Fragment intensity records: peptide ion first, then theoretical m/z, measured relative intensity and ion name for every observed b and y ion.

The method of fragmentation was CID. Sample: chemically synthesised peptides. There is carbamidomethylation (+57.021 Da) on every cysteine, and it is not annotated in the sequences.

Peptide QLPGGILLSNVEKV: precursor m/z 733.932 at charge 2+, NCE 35
242.150 3 b2 / 246.181 1 y2 / 375.224 2 y3 / 474.292 1 y4 / 566.330 2 b6 / 588.335 3 y5 / 613.361 100 y12^2+ / 669.903 2 y13^2+ / 675.367 14 y6 / 679.414 2 b7
788.451 7 y7 / 792.498 3 b8 / 901.535 13 y8 / 1071.641 1 y10 / 1092.641 1 b11 / 1128.662 1 y11 / 1221.684 3 b12 / 1225.715 33 y12

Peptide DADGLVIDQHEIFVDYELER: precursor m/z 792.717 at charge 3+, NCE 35
302.098 3 b3 / 304.162 5 y2 / 355.179 4 y5^2+ / 359.120 5 b4 / 412.693 4 y6^2+ / 417.246 5 y3 / 462.227 3 y7^2+ / 472.204 16 b5 / 532.754 3 b10^2+ / 535.761 6 y8^2+
546.288 8 y4 / 571.272 17 b6 / 592.303 5 y9^2+ / 597.275 13 b11^2+ / 653.817 12 b12^2+ / 656.825 4 y10^2+ / 684.356 14 b7 / 709.352 21 y5 / 725.354 9 y11^2+ / 727.352 31 b13^2+
776.886 33 b14^2+ / 799.383 2 b8 / 824.378 38 y6 / 834.399 10 b15^2+ / 846.897 41 y13^2+ / 903.439 81 y14^2+ / 915.931 6 b16^2+ / 923.447 25 y7 / 927.442 4 b9 / 952.973 100 y15^2+
980.452 6 b17^2+ / 1009.515 11 y16^2+ / 1036.994 13 b18^2+ / 1038.026 24 y17^2+ / 1064.501 5 b10 / 1070.515 30 y8 / 1095.539 25 y18^2+ / 1101.516 13 b19^2+ / 1131.058 3 y19^2+ / 1183.599 3 y9
1193.543 6 b11 / 1306.627 8 b12 / 1312.642 1 y10 / 1453.696 2 b13

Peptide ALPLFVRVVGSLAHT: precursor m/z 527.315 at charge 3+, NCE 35
185.128 6 b2 / 448.789 12 b8^2+ / 498.324 25 b9^2+ / 585.299 25 y6 / 593.341 12 y11^2+ / 698.409 100 y13^2+ / 730.940 6 b14^2+

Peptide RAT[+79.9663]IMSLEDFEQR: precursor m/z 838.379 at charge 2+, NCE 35
303.178 31 y2 / 409.160 5 b3 / 432.220 3 y3 / 522.244 8 b4 / 579.289 100 y4 / 622.773 2 b10^2+ / 634.303 1 y10^2+ / 653.284 34 b5 / 687.294 2 b11^2+ / 694.315 26 y5
724.810 3 y11^2+ / 740.316 7 b6 / 751.323 3 b12^2+ / 760.329 3 y12^2+ / 823.358 14 y6 / 853.400 2 b7 / 936.442 17 y7 / 982.443 15 b8 / 1023.474 38 y8 / 1097.470 38 b9
1154.515 73 y9 / 1244.538 4 b10 / 1267.599 68 y10 / 1373.581 15 b11 / 1448.613 8 y11 / 1501.639 3 b12 / 1519.650 1 y12

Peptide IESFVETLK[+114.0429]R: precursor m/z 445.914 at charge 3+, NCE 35
175.119 6 y1 / 243.134 30 b2 / 265.674 3 y3^2+ / 316.198 16 y4^2+ / 330.166 2 b3 / 380.719 5 y5^2+ / 417.257 40 y2 / 430.253 14 y6^2+ / 477.234 9 b4 / 503.788 7 y7^2+
530.341 15 y3 / 547.304 100 y8^2+ / 576.303 9 b5 / 581.311 2 b9^2+ / 611.825 32 y9^2+ / 631.389 19 y4 / 705.345 7 b6 / 760.431 7 y5 / 806.393 3 b7 / 859.500 2 y6

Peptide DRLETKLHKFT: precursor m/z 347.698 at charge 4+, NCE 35
120.066 3 y1 / 257.635 4 b4^2+ / 267.134 3 y2 / 272.135 25 b2 / 286.168 10 b7^3+ / 292.176 100 y7^3+ / 308.158 1 b5^2+ / 323.190 6 y5^2+ / 372.885 6 y9^3+ / 374.552 10 b9^3+
385.219 18 b3 / 387.237 14 y6^2+ / 395.229 6 y3 / 423.575 56 b10^3+ / 424.919 4 y10^3+ / 428.748 13 b7^2+ / 437.761 69 y7^2+ / 497.277 3 b8^2+ / 502.282 10 y8^2+ / 514.262 32 b4
532.288 1 y4 / 558.824 3 y9^2+ / 561.325 6 b9^2+ / 645.372 3 y5

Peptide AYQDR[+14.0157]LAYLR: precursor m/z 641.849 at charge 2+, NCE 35
235.108 2 b2 / 288.203 3 y2 / 403.256 100 y6^2+ / 416.719 2 b7^2+ / 451.266 9 y3 / 460.769 3 y7^2+ / 478.193 2 b4 / 498.251 2 b8^2+ / 522.303 14 y4 / 524.799 3 y8^2+
554.793 1 b9^2+ / 606.330 3 y9^2+ / 635.388 18 y5 / 648.310 2 b5 / 761.394 4 b6 / 805.504 1 y6 / 832.431 16 b7 / 995.495 19 b8 / 1108.579 28 b9

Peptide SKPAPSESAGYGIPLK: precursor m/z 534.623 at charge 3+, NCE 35
216.134 18 b2 / 260.197 1 y2 / 345.713 13 y6^2+ / 349.179 5 b7^2+ / 357.250 92 y3 / 374.224 10 y7^2+ / 384.224 9 b4 / 392.695 7 b8^2+ / 409.742 15 y8^2+ / 428.214 45 b9^2+
453.258 12 y9^2+ / 456.725 31 b10^2+ / 470.334 15 y4 / 481.277 2 b5 / 517.779 2 y10^2+ / 527.355 65 y5 / 566.767 16 b12^2+ / 568.309 4 b6 / 609.822 14 y12^2+ / 623.309 84 b13^2+
671.836 5 b14^2+ / 690.419 36 y6 / 693.867 28 y14^2+ / 697.352 13 b7 / 728.378 19 b15^2+ / 747.440 100 y7 / 784.384 10 b8 / 818.477 7 y8 / 855.421 8 b9 / 905.509 5 y9
912.442 6 b10

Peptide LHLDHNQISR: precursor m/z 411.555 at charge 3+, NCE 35
175.119 4 y1 / 251.150 50 b2 / 252.150 8 y4^2+ / 262.151 12 y2 / 308.664 21 b5^2+ / 364.234 8 b3 / 365.685 26 b6^2+ / 375.235 36 y3 / 377.701 26 y6^2+ / 429.714 15 b7^2+
435.215 18 y7^2+ / 479.261 7 b4 / 486.257 8 b8^2+ / 491.757 100 y8^2+ / 503.294 17 y4 / 560.286 17 y9^2+ / 616.320 8 b5 / 617.337 14 y5 / 730.363 1 b6 / 754.395 1 y6

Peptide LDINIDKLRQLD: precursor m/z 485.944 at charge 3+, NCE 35
229.118 13 b2 / 342.202 2 b3 / 386.737 3 y6^2+ / 444.251 5 y7^2+ / 456.245 6 b4 / 463.271 3 b8^2+ / 500.793 5 y8^2+ / 531.289 2 y4 / 541.322 2 b9^2+ / 557.814 22 y9^2+
569.329 2 b5 / 605.351 4 b10^2+ / 614.356 100 y10^2+ / 644.373 3 y5 / 661.893 12 b11^2+ / 671.870 48 y11^2+ / 684.356 10 b6

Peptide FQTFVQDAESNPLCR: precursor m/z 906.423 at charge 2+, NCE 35
276.134 6 b2 / 335.150 8 y2 / 377.182 7 b3 / 448.234 3 y3 / 524.250 3 b4 / 545.286 100 y4 / 595.267 4 y10^2+ / 623.319 13 b5 / 644.801 3 y11^2+ / 659.329 36 y5
718.335 3 y12^2+ / 746.361 60 y6 / 751.377 11 b6 / 768.859 15 y13^2+ / 832.888 12 y14^2+ / 866.404 14 b7 / 875.404 40 y7 / 937.441 7 b8 / 946.441 28 y8 / 1061.468 43 y9
1066.484 21 b9 / 1153.516 12 b10 / 1189.527 63 y10 / 1267.559 32 b11 / 1288.595 28 y11 / 1364.612 2 b12 / 1435.663 15 y12 / 1477.696 4 b13 / 1536.711 20 y13 / 1637.726 7 b14

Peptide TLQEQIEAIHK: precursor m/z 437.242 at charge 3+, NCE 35
215.139 11 b2 / 343.198 1 b3 / 397.256 1 y3 / 419.743 2 y7^2+ / 468.293 3 y4 / 484.264 5 y8^2+ / 548.293 100 y9^2+ / 582.306 2 b10^2+ / 597.336 3 y5 / 600.299 1 b5
604.835 5 y10^2+ / 710.420 1 y6

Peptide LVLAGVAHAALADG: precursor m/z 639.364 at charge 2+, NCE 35
191.066 4 y2 / 213.160 4 b2 / 262.103 12 y3 / 326.244 4 b3 / 375.187 14 y4 / 397.281 6 b4 / 416.756 2 b9^2+ / 446.225 1 y5 / 452.274 8 b10^2+ / 454.302 2 b5
508.816 40 b11^2+ / 517.262 2 y6 / 533.288 12 y12^2+ / 544.335 100 b12^2+ / 553.371 8 b6 / 601.848 95 b13^2+ / 624.408 4 b7 / 654.321 3 y7 / 725.358 10 y8 / 761.467 3 b8
824.426 3 y9 / 832.504 4 b9 / 881.448 16 y10 / 903.541 52 b10 / 952.485 7 y11 / 1016.625 59 b11 / 1065.569 9 y12 / 1087.662 25 b12

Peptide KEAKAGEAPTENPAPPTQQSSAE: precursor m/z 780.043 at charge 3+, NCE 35
306.130 2 y3 / 329.182 1 b3 / 393.162 3 y4 / 457.277 3 b4 / 521.220 6 y5 / 528.314 1 b5 / 585.336 23 b6 / 613.804 9 b12^2+ / 649.279 6 y6 / 662.331 3 b13^2+
697.849 100 b14^2+ / 714.378 1 b7 / 746.376 12 b15^2+ / 750.326 4 y7 / 794.902 2 b16^2+ / 845.426 9 b17^2+ / 847.379 4 y8 / 882.468 1 b9 / 909.455 19 b18^2+ / 944.432 97 y9
973.484 29 b19^2+ / 983.516 1 b10 / 1017.000 28 b20^2+ / 1040.993 2 y21^2+ / 1060.516 41 b21^2+ / 1096.035 49 b22^2+ / 1112.558 4 b11